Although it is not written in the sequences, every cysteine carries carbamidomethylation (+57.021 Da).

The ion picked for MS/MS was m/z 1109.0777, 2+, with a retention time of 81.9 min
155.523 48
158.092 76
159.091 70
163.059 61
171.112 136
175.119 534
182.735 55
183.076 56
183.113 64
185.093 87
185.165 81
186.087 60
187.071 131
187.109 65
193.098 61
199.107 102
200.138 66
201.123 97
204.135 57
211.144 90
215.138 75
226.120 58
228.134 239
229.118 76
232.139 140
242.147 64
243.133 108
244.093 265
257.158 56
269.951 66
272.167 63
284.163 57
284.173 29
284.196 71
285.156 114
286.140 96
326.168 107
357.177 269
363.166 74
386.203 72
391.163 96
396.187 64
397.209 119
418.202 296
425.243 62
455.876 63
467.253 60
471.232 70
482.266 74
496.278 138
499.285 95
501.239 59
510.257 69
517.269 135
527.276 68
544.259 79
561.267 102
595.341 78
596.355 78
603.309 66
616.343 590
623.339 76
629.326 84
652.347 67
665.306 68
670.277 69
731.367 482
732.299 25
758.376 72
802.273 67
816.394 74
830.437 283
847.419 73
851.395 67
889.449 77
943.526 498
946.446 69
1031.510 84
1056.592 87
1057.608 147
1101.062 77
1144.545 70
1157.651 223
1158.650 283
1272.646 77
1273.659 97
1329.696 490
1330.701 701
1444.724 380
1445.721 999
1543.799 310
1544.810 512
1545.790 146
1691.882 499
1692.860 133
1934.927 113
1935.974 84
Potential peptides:
1. GILGGEFVDGDTILVDVVNER 0.99
Chemical formula: C97H157N25O34 | Backbone bonds with an ion: 15 of 20 | Protein's organism: Phaeodactylum tricornutum | Precursor neutral mass: 2216.141 Da | Order not shown by the fragments: G1-I2, G4-E6, G10-D11, N19-E20
What each peak is: y1 (175.119) | y3 (418.202) | y4 (517.269) | y5 (616.343) | y6 (731.367) | y7 (830.437) | y8 (943.526) | y9 (1056.592) | y10 (1157.651) | y12 (1329.696) | y13 (1444.724) | y14 (1543.799) | b2 (171.112) | b3 (284.196) | b6 (527.276) | y1-NH3 (158.092) | a6 (499.285) | int LGG (228.134) | int GGE (244.093) | int LGGE (357.177) | int GGEF (391.163) | y10+i (1158.650) | y12+i (1330.701) | y14+i (1544.810)

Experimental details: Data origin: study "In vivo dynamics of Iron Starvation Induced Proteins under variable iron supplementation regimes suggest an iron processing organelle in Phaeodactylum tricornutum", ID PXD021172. The sample derives from Phaeodactylum tricornutum. Protein cleavage by trypsin. Data acquired on Q Exactive Plus.